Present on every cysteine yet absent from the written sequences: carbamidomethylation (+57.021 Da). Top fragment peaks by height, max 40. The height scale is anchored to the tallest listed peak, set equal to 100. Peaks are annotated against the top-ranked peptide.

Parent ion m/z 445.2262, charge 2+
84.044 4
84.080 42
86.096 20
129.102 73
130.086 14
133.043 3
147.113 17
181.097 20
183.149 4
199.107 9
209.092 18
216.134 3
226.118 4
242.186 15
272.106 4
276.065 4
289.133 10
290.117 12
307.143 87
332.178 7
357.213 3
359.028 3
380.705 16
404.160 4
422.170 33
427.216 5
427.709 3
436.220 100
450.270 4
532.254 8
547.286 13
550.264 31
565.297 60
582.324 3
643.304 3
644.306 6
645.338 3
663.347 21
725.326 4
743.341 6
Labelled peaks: 147.113: y1+, 307.143: y2+, 422.170: y3+, 550.264: y4+, 663.347: y5+, 332.178: y5++, 380.705: y6++, 743.341: b6+, 129.102: y1-H2O+, 130.086: y1-NH3+, 289.133: y2-H2O+, 290.117: y2-NH3+, 404.160: y3-H2O+, 532.254: y4-H2O+, 645.338: y5-H2O+, 209.092: b2-H2O+, 450.270: b4-H2O+, 565.297: b5-H2O+, 725.326: b6-H2O+, 199.107: a2+, 436.220: p-H2O++, 242.186: internal LK, 276.065: internal DC, 357.213: internal LKD, 84.044: imm(E-H2O), 84.080: imm(K-NH3), 86.096: imm(L/I), 133.043: imm(C(cam))
Suggested sequence: EPLKDCK 99%
Theoretical neutral mass: 888.4375 Da
Cleavages seen: 6 of 6
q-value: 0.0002
Neutral mass: 888.438 Da
Order not shown by the fragments: none

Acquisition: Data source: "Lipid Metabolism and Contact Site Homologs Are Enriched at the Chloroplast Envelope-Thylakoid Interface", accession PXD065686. The analysed material came from Lathyrus oleraceus. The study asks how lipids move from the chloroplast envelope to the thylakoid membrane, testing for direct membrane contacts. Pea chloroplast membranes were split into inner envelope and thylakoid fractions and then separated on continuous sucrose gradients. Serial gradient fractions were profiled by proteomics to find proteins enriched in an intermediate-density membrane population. Conditions of this sample: material: chloroplast membrane fraction; extract: sucrose gradient membrane fraction, in-gel tryptic digest. Proteins were cut into peptides with trypsin. Instrument of acquisition: Orbitrap Eclipse.